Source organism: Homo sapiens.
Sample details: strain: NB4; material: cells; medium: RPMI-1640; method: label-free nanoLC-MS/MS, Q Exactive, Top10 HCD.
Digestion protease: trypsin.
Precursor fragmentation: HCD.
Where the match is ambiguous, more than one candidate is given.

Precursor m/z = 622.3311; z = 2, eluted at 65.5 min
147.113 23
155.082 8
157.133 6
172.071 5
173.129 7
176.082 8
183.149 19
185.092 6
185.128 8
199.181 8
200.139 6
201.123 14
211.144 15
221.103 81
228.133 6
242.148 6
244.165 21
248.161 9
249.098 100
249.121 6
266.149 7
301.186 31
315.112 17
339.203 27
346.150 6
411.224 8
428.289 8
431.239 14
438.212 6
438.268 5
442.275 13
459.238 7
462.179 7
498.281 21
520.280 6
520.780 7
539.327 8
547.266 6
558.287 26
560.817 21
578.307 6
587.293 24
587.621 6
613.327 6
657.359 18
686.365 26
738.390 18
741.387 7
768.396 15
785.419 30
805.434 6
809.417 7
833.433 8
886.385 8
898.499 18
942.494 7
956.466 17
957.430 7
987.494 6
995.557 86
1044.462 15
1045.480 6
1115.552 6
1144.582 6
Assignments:
147.113	y1
183.149	int. PI-CO
200.139	int. QV-CO
211.144	int. PI
221.103	a2
228.133	int. QV
242.148	int. IQ
248.161	y2
249.098	b2
339.203	int. PIQ
346.150	b3
411.224	y3
431.239	a4
438.268	int. PIQV
459.238	b4
498.281	y8++
558.287	y4
587.293	b5
613.327	prec-H2O++
657.359	y5
686.365	b6
768.396	y6-NH3
785.419	y6
805.434	a7
833.433	b7
898.499	y7
995.557	y8
First choice: [Gln->pyro-Glu]-QHPIQVFYTK
Confidence: 90%
PTMs: cyclisation to pyroglutamate on the N-terminus
Molecular formula: C60H86N14O15
Calculated mass: 1242.6397 Da
Precursor error: +6.4 ppm
Protein: ATP-dependent RNA helicase DHX33 (DHX33, Q9H6R0)
Location: 255-264
Organism: Homo sapiens
Order not fixed by the main ion series: Q1-H2